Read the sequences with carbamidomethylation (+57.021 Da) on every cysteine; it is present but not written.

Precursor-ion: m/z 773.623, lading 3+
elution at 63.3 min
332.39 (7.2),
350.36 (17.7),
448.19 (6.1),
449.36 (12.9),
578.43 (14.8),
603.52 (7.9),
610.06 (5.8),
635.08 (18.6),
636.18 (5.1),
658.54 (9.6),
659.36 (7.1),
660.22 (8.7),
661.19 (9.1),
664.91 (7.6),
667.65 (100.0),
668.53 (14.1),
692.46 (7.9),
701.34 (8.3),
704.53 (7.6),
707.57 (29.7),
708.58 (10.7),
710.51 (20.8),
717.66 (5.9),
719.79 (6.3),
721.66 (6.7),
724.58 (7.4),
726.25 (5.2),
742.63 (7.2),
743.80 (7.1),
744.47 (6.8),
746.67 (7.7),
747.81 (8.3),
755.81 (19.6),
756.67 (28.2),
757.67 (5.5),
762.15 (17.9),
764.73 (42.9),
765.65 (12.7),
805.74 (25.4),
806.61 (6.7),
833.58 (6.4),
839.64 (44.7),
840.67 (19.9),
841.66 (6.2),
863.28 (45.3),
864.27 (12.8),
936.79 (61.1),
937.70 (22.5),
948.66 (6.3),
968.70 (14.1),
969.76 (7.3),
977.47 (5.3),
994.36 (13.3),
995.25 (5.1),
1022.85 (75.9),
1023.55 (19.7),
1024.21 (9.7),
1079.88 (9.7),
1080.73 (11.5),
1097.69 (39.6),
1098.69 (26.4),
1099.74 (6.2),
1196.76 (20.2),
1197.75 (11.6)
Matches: {"CDGDFDCEDRTDE[+14.0157]ANCPTK": "55%", "CDGDFDCEDRTDEANCPTK[+14.0157]": "5%"}
The site of the modification is ambiguous.
Precursor neutral mass: 2317.847 Da
Fragment matches, taking the likeliest candidate: 603.52 is y10++, 661.19 is y11++, 805.74 is y13++, 863.28 is y14++, 936.79 is y15++, 994.36 is y16++, 1022.85 is y17++, 1079.88 is y18++, 448.19 is b4

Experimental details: This sample is of Homo sapiens origin. Sample conditions: material: carotid atherosclerotic plaque tissue; clinical group: carotid atherosclerosis; method: SDS-PAGE in-gel tryptic digest, label-free LC-MS/MS; fraction: gel band 2. Protease used: trypsin. Fragmentation method: CID. MS2 resolution: low (0.5 m/z tolerance).